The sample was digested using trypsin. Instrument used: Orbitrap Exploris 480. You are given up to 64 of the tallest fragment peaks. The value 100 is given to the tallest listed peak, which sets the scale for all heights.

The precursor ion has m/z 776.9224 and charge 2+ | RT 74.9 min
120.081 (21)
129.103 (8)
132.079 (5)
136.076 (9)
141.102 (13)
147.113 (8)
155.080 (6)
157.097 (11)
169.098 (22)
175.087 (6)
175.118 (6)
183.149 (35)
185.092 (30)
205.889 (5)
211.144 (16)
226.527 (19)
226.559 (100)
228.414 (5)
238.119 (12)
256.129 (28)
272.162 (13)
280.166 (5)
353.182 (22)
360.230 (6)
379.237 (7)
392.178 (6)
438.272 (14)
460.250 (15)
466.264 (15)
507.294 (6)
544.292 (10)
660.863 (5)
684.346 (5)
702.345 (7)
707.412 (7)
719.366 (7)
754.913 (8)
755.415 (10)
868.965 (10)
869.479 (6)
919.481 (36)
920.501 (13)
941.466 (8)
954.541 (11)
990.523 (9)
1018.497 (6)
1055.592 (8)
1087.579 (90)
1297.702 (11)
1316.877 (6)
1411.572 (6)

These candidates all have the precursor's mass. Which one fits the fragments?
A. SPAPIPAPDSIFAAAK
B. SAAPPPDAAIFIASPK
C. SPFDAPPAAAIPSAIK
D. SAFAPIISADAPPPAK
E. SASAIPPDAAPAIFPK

SPAPIPAPDSIFAAAK, labeled A.

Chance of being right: 0.99
Peaks accounted for: 120.081: imm F | 129.103: y(1)-H2O | 141.102: int(PA-CO) | 147.113: y(1) | 157.097: a(2) | 169.098: int(PA) | 183.149: int(PI-CO) | 185.092: b(2) | 211.144: int(PI) | 238.119: b(3)-H2O | 256.129: b(3) | 272.162: y(3)-NH3 | 353.182: b(4) | 360.230: y(4) | 379.237: int(PAPI) | 438.272: a(5) | 460.250: y(9)(2+) | 466.264: b(5) | 507.294: y(5) | 544.292: y(11)(2+) | 707.412: y(7) | 919.481: y(9) | 990.523: y(10) | 1087.579: y(11) | 1297.702: y(13)